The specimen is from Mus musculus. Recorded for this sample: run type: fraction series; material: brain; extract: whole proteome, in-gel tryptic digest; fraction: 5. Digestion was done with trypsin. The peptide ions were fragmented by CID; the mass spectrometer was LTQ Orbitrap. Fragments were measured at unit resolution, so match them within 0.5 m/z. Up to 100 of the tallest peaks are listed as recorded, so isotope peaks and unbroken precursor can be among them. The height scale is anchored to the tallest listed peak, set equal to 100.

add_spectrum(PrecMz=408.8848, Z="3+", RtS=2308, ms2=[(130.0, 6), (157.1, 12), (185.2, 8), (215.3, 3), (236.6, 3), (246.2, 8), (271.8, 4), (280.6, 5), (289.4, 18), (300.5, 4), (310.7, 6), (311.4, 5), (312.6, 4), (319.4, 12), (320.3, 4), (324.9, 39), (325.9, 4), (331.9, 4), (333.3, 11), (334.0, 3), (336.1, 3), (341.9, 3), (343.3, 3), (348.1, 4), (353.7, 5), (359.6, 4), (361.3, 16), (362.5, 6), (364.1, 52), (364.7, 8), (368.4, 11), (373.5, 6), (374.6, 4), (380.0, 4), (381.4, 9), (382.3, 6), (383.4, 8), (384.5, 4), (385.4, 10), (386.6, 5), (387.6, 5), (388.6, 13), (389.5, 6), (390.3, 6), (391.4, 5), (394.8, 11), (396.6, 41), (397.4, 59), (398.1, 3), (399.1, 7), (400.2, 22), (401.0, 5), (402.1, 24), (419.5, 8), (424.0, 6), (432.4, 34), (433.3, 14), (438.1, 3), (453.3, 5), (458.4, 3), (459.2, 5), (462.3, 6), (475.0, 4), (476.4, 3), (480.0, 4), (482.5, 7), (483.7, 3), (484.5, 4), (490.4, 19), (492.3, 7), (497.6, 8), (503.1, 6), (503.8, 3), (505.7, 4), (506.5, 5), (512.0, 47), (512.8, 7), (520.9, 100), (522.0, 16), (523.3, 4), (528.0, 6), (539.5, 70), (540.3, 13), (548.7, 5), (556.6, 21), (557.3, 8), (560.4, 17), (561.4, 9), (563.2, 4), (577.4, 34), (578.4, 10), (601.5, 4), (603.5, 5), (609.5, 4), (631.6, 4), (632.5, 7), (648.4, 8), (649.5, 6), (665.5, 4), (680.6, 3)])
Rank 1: LSC[Carbamidomethyl]KASGFNIK, 0.99
Elemental formula: C53H89N15O16S; Monoisotopic mass: 1223.6332 Da; Precursor error: -0.5 ppm; Intensity explained: 6%; Backbone bonds with an ion: 3 of 10; Observed mass: 1223.633 Da
Peak assignments: 333.3 [y6++ or a3]; 361.3 [b3]; 556.6 [y10++]; 560.4 [b5]; 665.5 [y6]